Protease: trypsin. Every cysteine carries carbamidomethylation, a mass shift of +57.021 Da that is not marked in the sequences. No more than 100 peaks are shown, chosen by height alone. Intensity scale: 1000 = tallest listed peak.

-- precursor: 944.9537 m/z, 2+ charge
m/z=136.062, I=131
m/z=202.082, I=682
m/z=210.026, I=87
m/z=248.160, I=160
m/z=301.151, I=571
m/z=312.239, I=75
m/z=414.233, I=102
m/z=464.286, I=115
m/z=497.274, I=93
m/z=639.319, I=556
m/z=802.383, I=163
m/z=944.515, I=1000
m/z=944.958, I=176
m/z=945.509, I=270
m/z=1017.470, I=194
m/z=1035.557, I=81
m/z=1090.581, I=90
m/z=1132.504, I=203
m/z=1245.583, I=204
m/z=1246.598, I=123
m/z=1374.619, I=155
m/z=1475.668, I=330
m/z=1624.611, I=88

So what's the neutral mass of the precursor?
Taking the proton mass 1.00728 off the m/z and then multiplying by 2 gives 1887.893 Da.

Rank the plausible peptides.
SNVLTEIDSQYPYMTK
Match confidence: 0.99

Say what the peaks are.
y2: 248.160
y5: 639.319
y6: 802.383
y8: 1017.470
y9: 1132.504
y10: 1245.583
y11: 1374.619
y12: 1475.668
b2: 202.082
b3: 301.151
b4: 414.233
b5-H2O: 497.274
precursor++: 944.958

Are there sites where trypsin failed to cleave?
No missed cleavages.

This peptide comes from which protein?
MurR/RpiR family transcriptional regulator (GQX37_01915, A0A850FWX3), residues 2 to 17 (not unique: other genes encoding it, 2).

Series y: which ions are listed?
y2, y5, y6, y8, y9, y10, y11 and y12.